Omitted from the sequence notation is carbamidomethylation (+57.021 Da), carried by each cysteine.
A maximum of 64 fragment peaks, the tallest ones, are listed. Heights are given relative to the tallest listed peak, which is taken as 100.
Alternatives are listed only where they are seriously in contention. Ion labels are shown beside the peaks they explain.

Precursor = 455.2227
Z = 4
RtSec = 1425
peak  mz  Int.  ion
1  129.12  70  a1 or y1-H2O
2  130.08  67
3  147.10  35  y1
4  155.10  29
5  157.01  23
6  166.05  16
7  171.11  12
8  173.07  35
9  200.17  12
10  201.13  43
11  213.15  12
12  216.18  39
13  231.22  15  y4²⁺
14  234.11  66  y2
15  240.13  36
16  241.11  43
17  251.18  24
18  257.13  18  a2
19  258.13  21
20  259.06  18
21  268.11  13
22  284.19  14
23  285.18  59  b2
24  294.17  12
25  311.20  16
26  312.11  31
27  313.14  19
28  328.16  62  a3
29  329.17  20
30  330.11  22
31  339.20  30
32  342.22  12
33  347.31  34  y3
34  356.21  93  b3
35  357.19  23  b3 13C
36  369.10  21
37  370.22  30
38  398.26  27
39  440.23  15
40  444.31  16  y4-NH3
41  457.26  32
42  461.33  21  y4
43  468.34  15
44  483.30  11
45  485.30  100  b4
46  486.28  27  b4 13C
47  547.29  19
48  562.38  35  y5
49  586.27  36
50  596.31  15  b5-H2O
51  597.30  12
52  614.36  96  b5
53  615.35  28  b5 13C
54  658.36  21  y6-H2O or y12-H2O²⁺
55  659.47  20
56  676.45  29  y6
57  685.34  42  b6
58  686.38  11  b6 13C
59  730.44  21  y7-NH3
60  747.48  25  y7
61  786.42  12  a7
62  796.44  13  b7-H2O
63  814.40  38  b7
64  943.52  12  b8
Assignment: RQAEEAEEQANTNLSK
Estimated probability: 99%
Lower-ranked matches: n/a
Modifications: none
Elemental formula: C72H120N24O31
Theoretical neutral mass: 1816.8551 Da
Matched intensity: 55%
Backbone bonds with an ion: 14 of 15
Precursor neutral mass: 1816.862 Da

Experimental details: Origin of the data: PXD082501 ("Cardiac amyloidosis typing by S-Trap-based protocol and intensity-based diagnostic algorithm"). The origin of the sample is Homo sapiens. The sample: material: endomyocardial biopsy, amyloid-rich microdissected area; clinical group: cardiac amyloidosis; extract: S-Trap tryptic digest. Digestion: trypsin. Peptides were fragmented with HCD and the spectra were recorded on Orbitrap Fusion. MS2 resolution: low (0.5 m/z tolerance).